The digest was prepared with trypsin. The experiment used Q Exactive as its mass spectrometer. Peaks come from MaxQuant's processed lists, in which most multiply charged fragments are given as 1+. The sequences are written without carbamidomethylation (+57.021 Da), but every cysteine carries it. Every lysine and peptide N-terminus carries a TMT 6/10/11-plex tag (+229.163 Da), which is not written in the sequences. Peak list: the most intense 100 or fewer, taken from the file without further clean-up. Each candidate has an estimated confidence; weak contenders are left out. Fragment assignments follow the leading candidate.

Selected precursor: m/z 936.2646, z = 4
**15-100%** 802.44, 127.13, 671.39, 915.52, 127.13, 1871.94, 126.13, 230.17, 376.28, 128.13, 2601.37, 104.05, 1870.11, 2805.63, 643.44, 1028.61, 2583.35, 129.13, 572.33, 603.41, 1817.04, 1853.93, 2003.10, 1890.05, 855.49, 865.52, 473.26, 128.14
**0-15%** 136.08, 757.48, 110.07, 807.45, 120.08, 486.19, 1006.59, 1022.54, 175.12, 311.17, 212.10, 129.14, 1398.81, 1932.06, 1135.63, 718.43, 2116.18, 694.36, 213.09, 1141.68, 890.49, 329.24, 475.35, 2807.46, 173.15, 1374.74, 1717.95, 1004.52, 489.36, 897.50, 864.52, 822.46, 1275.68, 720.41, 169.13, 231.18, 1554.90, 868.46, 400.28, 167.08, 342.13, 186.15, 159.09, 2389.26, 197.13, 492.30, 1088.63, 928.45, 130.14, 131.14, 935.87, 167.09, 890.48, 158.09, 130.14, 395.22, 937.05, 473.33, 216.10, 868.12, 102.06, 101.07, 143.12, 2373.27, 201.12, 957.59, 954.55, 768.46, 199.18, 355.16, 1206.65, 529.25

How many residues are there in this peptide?
Its length is 27 residues.

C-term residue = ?
K (lysine).

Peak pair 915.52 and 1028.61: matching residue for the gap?
Observed difference: 113.09. Matching residue: leucine or isoleucine (L/I). Residue mass: 113.08.

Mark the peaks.
ion	m/z
y1	376.28
y2	489.36
y3	603.41
y4	718.43
y5	855.49
y6	954.55
y9	1554.90
y10	1717.95
y11	1817.04
y12	1932.06
y13	2003.10
y14	2116.18
y16	2373.27
y18	2601.37
b3	473.26
b4	572.33
b5	671.39
b6	802.44
b7	915.52
b8	1028.61
b9	1141.68
y18-18	2583.35
P[Oxidation]DEQ internal	486.19
imm(Q)	101.07
imm(E)	102.06
imm(M)	104.05
imm(H)	110.07
imm(Y)	136.08
tag ion	230.17
reporter	126.13
reporter	127.13
reporter	127.13
reporter	128.13
reporter	128.14
reporter	129.13
reporter	129.14
reporter	130.14
reporter	130.14
reporter	131.14
tag ion iso1	231.18

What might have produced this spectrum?
GADVVMILLP[Oxidation]DEQIADVYKNEVHDNIK, 0.99

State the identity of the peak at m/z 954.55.
The ion observed at m/z 954.55 is y6. It represents the last 6 residues (VHDNIK), charge 1+.

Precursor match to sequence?
Since the calculated m/z is 936.2640, the error works out to +0.7 ppm.